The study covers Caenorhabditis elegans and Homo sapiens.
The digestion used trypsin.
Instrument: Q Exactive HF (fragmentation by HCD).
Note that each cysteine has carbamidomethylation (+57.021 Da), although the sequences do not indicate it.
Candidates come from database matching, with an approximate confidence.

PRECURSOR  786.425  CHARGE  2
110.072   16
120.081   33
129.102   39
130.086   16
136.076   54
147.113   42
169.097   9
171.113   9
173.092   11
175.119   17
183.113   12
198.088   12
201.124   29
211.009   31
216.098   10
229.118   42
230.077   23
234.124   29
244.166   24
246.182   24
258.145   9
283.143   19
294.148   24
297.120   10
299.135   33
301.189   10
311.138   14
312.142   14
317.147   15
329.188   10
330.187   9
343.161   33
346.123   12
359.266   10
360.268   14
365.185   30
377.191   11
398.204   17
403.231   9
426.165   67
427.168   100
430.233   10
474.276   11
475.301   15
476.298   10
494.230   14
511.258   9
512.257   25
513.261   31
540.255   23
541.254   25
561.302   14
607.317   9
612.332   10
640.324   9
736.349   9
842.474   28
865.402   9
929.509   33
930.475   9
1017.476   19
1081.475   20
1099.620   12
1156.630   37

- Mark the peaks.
  129.10 = y_1-H2O | 130.09 = y_1-NH3 | 147.11 = y_1 | 198.09 = b_3-H2O | 201.12 = y_2-NH3 | 216.10 = b_3 | 258.15 = internal-TVG | 299.14 = b_4-H2O | 317.15 = b_4 | 398.20 = b_5-H2O | 403.23 = y_4 | 474.28 = y_5 | 561.30 = y_6 | 842.47 = y_9 | 929.51 = y_10 | 1099.62 = y_12 | 1156.63 = y_13

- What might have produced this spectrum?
  GSATVGGISPALSANAAK
Confidence: 0.99